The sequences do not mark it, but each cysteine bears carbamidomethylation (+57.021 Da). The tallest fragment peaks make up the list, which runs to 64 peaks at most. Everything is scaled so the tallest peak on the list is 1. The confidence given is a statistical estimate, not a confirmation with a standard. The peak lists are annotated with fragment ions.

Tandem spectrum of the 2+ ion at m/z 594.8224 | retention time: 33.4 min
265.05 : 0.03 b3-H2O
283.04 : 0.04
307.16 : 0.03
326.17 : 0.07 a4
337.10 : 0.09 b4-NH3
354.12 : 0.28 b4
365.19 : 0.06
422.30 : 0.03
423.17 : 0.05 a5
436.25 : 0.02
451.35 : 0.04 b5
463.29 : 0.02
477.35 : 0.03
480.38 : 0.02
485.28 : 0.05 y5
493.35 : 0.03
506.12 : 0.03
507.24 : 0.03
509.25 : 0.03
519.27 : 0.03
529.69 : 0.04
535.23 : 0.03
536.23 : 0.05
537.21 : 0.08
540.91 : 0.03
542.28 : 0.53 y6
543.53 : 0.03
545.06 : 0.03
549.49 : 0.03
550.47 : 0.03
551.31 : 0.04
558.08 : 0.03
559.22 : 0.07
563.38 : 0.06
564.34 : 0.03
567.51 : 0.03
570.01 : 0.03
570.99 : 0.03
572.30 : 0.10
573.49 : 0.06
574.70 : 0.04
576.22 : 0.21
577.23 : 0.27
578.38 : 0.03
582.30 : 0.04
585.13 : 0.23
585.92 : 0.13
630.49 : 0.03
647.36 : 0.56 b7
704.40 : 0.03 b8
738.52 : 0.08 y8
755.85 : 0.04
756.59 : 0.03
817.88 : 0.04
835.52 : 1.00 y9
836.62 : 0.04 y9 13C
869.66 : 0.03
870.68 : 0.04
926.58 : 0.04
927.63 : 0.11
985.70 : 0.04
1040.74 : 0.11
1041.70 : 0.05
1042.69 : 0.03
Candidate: ANPAPPVGPALGQ
Certainty: 99%
Elemental formula: C53H85N15O16; Precursor error: +0.3 ppm; Explained intensity: 51%; Bonds covered: 4 of 12; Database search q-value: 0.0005; Protein match: Large ribosomal subunit protein uL11 (rplK, Q06796); Protein positions: 18-30; Species: Bacillus subtilis; Precursor neutral mass: 1187.630 Da; Residues the ladder does not order: A1-A4, P6-V7, P9-Q13

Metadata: Organism(s): Bacillus subtilis subsp. subtilis str. 168. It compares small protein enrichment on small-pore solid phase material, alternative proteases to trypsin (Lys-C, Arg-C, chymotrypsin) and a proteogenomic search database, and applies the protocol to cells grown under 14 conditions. Experimental condition: strain: 168 trp+; material: cells (intracellular proteins); extract: Lys-C digest; method: LTQ Orbitrap Elite, CID. Peptides were produced with trypsin as the protease. The technique used to fragment the peptides was CID. MS2 resolution: low (0.5 m/z tolerance).